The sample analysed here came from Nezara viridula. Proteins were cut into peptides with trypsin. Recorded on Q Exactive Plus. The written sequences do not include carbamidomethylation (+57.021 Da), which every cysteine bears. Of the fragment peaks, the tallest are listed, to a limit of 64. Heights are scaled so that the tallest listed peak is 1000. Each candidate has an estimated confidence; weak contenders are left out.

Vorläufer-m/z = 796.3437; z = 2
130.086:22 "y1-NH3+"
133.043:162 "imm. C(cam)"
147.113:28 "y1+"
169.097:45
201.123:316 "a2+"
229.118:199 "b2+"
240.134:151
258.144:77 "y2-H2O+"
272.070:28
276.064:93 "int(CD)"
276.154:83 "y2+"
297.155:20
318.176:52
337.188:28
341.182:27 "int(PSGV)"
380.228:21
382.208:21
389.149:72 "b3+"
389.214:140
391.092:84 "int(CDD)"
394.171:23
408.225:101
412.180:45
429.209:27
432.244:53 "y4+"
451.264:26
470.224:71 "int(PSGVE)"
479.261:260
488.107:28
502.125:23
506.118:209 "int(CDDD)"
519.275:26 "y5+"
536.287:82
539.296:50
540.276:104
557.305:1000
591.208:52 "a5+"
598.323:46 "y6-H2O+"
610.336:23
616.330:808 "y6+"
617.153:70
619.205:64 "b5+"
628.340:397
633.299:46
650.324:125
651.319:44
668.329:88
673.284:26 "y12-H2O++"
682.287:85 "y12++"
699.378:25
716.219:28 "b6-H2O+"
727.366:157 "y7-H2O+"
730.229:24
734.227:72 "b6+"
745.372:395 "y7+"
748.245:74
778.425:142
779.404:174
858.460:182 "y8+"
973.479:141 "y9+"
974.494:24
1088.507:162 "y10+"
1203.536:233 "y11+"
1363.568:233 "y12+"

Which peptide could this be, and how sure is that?
VECDDDIEPSGVEK (confident, 99%)

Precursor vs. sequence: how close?
The calculated value is m/z 796.3432, and the resulting error is +0.6 ppm.

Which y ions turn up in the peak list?
y1, y2, y4, y5, y6, y7, y8, y9, y10, y11 and y12.

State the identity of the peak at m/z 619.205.
Assignment for m/z 619.205: b5+, i.e. the first 5 residues (VECDD), charge 1+.

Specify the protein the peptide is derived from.
Tr-type G domain-containing protein (NEZAVI_LOCUS9804, A0A9P0HEW7), residues 10 to 23.